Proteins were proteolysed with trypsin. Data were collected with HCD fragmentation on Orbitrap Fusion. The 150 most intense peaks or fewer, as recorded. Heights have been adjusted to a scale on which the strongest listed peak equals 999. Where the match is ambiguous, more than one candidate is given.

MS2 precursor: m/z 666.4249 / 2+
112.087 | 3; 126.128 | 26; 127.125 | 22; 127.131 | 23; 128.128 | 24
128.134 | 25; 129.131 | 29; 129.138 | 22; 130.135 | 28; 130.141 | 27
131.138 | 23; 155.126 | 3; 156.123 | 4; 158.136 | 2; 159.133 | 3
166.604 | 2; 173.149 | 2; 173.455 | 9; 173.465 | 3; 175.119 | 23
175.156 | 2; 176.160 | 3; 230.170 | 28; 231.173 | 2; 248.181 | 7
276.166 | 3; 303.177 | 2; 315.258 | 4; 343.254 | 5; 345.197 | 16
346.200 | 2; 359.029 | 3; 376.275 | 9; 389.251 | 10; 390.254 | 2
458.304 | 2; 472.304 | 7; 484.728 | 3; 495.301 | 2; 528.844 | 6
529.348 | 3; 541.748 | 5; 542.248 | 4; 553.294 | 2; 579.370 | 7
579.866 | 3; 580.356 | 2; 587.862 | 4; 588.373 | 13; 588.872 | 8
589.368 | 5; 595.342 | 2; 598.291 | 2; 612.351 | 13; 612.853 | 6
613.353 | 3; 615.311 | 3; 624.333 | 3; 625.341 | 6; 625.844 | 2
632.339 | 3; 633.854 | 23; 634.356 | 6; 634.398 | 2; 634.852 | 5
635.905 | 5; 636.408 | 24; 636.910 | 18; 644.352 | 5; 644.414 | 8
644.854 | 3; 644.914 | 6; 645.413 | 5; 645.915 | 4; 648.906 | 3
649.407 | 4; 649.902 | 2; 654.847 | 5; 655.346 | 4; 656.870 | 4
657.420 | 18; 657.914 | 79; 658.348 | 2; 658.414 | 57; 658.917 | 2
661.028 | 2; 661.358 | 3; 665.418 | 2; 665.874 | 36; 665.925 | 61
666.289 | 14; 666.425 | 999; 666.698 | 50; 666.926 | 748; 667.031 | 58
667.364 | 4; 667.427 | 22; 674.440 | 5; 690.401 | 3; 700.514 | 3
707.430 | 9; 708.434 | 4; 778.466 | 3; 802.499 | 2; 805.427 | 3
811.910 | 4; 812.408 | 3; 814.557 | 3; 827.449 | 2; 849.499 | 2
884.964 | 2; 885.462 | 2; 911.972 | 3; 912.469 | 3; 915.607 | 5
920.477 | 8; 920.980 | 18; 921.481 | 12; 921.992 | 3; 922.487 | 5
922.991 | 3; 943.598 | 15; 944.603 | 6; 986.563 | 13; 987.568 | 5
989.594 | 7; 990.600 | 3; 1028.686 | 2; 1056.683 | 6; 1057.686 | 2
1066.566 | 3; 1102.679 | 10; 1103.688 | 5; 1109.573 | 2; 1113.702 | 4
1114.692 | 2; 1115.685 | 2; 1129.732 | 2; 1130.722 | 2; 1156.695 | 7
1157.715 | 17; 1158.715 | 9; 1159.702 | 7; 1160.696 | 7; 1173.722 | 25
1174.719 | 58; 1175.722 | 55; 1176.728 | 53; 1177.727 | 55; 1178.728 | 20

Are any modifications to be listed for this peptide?
Yes. Present: a TMT 6/10/11-plex tag on the N-terminus and a TMT 6/10/11-plex tag on K2.

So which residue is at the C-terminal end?
R (arginine).

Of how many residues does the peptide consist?
7 residues.

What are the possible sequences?
(tmt)-LK(tmt)NEITR (prob. 98%)

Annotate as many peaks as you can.
175.119	y1
276.166	y2
389.251	y3
632.339	y5
989.594	y6
495.301	y6++
343.254	b1
700.514	b2
814.557	b3
943.598	b4
472.304	b4++
1056.683	b5
528.844	b5++
579.370	b6++
615.311	y5-NH3
315.258	a1
915.607	a4
1028.686	a5
657.420	p-H2O++
657.914	p-NH3++
666.425	p++
112.087	immonium R-NH3
230.170	intact tag
126.128	tag reporter
127.125	tag reporter
127.131	tag reporter
128.128	tag reporter
128.134	tag reporter
129.131	tag reporter
129.138	tag reporter
130.135	tag reporter
130.141	tag reporter
131.138	tag reporter
231.173	intact tag M+1
390.254	y3 M+1
529.348	b5++ M+1
579.866	b6++ M+1
658.414	p-NH3++ M+1
658.917	p-NH3++ M+2
666.926	p++ M+1
667.427	p++ M+2
944.603	b4 M+1
990.600	y6 M+1
1057.686	b5 M+1

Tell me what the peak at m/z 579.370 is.
m/z 579.370 is assigned as b6++, that is, the first 6 residues (LKNEIT), charge 2+.